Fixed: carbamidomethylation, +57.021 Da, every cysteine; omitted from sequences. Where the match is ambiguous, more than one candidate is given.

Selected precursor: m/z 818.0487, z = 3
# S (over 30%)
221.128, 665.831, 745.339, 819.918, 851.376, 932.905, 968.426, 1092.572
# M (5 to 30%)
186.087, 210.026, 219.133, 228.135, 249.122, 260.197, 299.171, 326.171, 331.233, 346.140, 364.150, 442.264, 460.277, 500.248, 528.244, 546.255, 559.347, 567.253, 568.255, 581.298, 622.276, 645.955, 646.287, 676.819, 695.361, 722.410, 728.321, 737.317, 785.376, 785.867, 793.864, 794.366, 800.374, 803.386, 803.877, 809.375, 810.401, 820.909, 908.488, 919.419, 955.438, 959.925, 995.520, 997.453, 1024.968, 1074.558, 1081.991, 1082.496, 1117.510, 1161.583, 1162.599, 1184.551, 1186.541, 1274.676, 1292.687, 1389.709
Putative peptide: HGLSGDARDEANSYLDYAINALS
Estimated probability: 0.90
PTMs: none | Monoisotopic mass: 2451.1302 Da | Precursor error: -2.4 ppm | Matched intensity: 28% | Bond coverage: 9 of 22 | From protein: C-phycocyanin alpha subunit (cpcA, Q54715) | Location: 140-162 | Observed mass: 2451.124 Da | Order taken from the database: H1-D6, A7-Y14, L22-S23
Annotated peaks: 968.426 b18^2+, 851.376 b16^2+, 932.905 b17^2+, 794.366 b15^2+ 13C, 1117.510 b21^2+, 299.171 internal AIN, 1024.968 b19^2+, 737.317 b14^2+, 793.864 b15^2+, 1082.496 b20^2+ 13C, 219.133 y2, 728.321 b14-18^2+, 567.253 b6, 1081.991 b20^2+

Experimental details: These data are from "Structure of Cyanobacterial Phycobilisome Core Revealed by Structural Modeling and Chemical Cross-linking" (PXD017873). Sample origin: Synechocystis sp. PCC 6803 substr. GT-S. The digestion used trypsin. Measurements were performed with Q Exactive HF as the instrument.